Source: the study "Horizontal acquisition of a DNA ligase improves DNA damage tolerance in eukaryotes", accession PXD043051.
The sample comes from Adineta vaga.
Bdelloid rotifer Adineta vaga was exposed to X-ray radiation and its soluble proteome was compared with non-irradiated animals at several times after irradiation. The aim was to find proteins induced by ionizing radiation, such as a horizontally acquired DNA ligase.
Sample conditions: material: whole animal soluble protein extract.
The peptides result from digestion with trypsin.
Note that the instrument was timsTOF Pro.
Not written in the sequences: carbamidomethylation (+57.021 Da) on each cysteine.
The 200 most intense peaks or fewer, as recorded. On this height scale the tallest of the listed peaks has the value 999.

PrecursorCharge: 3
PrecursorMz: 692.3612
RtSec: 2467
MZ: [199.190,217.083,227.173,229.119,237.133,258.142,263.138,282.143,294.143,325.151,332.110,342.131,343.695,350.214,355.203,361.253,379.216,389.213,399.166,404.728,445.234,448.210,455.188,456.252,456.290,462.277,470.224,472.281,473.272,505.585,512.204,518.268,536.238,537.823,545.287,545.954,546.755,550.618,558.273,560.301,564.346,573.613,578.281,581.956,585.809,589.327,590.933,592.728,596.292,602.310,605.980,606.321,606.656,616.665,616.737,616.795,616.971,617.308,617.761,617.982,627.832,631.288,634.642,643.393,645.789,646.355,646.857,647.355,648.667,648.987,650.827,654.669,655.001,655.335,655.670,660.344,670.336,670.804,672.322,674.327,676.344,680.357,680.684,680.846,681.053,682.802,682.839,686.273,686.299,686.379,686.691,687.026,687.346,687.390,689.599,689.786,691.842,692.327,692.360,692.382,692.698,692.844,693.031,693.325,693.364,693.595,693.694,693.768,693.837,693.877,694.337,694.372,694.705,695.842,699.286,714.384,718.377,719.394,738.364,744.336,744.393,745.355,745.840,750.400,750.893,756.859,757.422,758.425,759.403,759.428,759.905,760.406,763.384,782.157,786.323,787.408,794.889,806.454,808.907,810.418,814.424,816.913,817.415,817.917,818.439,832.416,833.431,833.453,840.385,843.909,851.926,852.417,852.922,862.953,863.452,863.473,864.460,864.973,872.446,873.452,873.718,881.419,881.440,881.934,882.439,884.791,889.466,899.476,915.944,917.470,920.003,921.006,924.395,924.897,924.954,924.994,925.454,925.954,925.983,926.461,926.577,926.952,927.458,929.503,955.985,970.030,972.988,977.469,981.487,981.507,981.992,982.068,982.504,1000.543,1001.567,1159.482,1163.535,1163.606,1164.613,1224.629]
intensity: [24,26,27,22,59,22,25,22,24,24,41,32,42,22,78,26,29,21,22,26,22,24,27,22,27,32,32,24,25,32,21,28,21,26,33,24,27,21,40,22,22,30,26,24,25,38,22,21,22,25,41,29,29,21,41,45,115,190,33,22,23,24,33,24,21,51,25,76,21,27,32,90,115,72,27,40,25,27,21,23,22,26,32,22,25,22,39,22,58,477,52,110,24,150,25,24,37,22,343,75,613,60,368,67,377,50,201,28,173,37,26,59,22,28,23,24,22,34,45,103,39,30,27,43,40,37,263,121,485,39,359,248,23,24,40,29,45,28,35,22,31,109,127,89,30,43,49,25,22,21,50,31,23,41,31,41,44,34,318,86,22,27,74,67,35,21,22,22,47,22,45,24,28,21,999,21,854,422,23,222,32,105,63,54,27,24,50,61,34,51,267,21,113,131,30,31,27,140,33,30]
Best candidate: LLSEDPEKYKDAPTEAIR
Posterior probability: 99%
Molecular formula: C91H147N23O32
Calculated monoisotopic mass: 2074.0582 Da
Precursor error: +1.7 ppm
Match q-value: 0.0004
Order not fixed by the main ion series: P6-E7, T14-R18
Interpreted peaks: 589.327 y5 | 686.379 y6 | 343.695 y6^2+ | 757.422 y7 | 379.216 y7^2+ | 872.446 y8 | 1000.543 y9 | 1163.606 y10 | 646.355 y11^2+ | 759.403 y13^2+ | 816.913 y14^2+ | 881.440 y15^2+ | 924.954 y16^2+ | 616.971 y16^3+ | 981.487 y17^2+ | 654.669 y17^3+ | 227.173 b2 | 558.273 b5 | 602.310 b10^2+ | 750.400 y13-H2O^2+ | 915.944 y16-H2O^2+ | 972.988 y17-NH3^2+ | 650.827 b11-H2O^2+ | 686.691 precursor-NH3^3+ | 692.360 precursor^3+ | 217.083 int SE | 332.110 int SED | 342.131 int EDP | 470.224 int DPEK | 617.308 y16^3+ isotope | 646.857 y11^2+ isotope | 655.001 y17^3+ isotope | 655.335 y17^3+ 2nd isotope | 655.670 y17^3+ 3rd isotope | 687.026 precursor-NH3^3+ isotope | 692.698 precursor^3+ isotope | 693.031 precursor^3+ 2nd isotope | 693.364 precursor^3+ 3rd isotope | 758.425 y7 isotope | 759.428 y7 2nd isotope | 759.905 y13^2+ isotope | 760.406 y13^2+ 2nd isotope | 817.415 y14^2+ isotope | 817.917 y14^2+ 2nd isotope | 873.452 y8 isotope | 881.934 y15^2+ isotope | 882.439 y15^2+ 2nd isotope | 925.454 y16^2+ isotope | 925.954 y16^2+ 2nd isotope | 926.461 y16^2+ 3rd isotope | 1164.613 y10 isotope